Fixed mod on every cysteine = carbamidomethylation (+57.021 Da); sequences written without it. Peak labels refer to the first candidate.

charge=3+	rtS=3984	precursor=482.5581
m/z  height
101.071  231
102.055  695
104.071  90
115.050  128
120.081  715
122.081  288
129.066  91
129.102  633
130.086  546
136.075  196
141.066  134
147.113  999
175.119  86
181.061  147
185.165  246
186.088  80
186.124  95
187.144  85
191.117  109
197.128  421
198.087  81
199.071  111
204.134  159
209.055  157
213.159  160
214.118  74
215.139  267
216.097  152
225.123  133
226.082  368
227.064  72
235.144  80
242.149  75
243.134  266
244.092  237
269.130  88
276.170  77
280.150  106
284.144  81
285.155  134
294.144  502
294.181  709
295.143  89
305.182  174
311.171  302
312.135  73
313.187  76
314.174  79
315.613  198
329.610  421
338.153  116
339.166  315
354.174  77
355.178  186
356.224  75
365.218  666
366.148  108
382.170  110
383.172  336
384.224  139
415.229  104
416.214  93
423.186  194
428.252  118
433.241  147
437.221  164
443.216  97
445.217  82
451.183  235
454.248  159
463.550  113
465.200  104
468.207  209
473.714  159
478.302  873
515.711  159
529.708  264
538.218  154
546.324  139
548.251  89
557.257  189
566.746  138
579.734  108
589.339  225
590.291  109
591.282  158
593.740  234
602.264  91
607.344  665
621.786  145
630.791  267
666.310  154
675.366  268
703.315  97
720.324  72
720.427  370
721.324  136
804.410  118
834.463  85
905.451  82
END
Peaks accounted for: 101.07 imm. Q; 102.06 imm. E; 115.05 b2; 120.08 imm. F; 129.10 y1-H2O; 130.09 y1-NH3; 147.11 y1; 186.09 b3; 463.55 y13^3; 548.25 y10-H2O^2; 557.26 y10^2; 621.79 y11-H2O^2; 630.79 y11^2; 666.31 y12^2; 675.37 y6
Suggested sequence: GGAFTGEISAEQLK + a calcium ion in place of two protons (+37.947 Da) (site open), tentative

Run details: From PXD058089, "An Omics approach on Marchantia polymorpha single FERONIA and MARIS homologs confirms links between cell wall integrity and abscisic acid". This sample is of Marchantia polymorpha origin. Sample conditions: run type: fraction series; material: thallus with rhizoids; pooled conditions: Tak-1, Tak-2, Mpfer-1, Mpmri-1; extract: strong cation exchange fractionation; fraction: SCX fraction 5. The digest was prepared with trypsin. The measurements used Q Exactive Plus as the mass spectrometer and HCD for fragmentation.